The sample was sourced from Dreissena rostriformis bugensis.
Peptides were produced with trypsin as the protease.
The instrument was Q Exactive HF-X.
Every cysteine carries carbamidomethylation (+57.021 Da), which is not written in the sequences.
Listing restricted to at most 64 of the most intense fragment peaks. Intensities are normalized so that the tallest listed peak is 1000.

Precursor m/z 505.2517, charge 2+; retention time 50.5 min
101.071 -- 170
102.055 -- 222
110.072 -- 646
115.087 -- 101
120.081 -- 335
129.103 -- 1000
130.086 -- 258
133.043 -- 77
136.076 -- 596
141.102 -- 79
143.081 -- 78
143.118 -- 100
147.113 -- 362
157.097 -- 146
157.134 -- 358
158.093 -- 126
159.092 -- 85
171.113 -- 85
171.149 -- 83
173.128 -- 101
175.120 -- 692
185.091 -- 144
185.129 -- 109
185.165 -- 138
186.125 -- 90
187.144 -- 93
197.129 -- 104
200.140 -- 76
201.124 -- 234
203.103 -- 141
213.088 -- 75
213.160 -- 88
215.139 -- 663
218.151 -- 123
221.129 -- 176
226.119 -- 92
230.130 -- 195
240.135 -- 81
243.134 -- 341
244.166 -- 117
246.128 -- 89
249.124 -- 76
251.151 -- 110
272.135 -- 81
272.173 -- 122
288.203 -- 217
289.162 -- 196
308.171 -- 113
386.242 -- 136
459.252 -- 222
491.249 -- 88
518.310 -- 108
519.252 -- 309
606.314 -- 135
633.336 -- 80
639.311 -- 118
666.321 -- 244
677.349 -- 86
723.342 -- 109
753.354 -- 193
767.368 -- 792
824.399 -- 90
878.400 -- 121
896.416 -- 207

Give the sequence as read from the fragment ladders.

The 2+ precursor ion, m/z 505.2517, has neutral mass 1008.489 Da.

y series, read from the C-terminus, starting from water plus a proton (19.018):
y1 175.120: +156.102 = R
y2 289.162: +114.042 = N
y4 519.252: +230.090 = possibly E + T, or M + V
y5 666.321: +147.069 = F
y6 767.368: +101.047 = T
y7 896.416: +129.048 = E
The whole peptide (MH+) lies 113.08 above the last y ion, matching L/I

b ladder, read from the N-terminal end, beginning with a proton (1.007):
b2 243.134: +242.127 = possibly E + L/I, or K + N
b4 491.249: +248.115 = possibly F + T

These steps get as far as LETF<230.090>NR, leaving the gaps open. Each L may be isoleucine.

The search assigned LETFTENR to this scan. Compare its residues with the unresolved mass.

- TE: calculated 230.090, observed 230.090
The whole peptide comes to 1008.488 Da, against 1008.489 measured.

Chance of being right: 0.99
Fragment ions:
y1 175.120
y2 289.162
y4 519.252
y5 666.321
y6 767.368
y7 896.416
b2 243.134
b4 491.249
y1-17 158.093
y2-17 272.135
y7-18 878.400
a2 215.139
immonium E 102.055
immonium F 120.081